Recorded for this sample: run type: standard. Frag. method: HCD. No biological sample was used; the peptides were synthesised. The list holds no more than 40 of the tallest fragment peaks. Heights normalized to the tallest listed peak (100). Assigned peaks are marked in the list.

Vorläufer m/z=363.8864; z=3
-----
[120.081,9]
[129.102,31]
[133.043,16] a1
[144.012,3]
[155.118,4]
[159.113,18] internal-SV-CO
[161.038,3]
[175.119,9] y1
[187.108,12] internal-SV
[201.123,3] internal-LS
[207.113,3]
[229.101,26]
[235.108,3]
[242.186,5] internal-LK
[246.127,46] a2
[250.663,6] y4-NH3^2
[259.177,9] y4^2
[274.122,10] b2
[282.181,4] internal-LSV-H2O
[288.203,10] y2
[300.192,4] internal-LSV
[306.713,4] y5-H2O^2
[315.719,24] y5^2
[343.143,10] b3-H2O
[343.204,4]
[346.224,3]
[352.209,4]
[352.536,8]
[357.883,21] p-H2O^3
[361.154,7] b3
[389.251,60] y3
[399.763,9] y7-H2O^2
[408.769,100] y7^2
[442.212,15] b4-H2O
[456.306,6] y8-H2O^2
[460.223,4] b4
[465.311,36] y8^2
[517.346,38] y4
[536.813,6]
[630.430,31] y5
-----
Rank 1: C[Carbamidomethyl]LSVLKTLR, probability 99%
Chemical formula: C47H88N14O13S | Calculated mass: 1088.6376 Da | Share of listed intensity explained: 83% | Observed mass: 1088.637 Da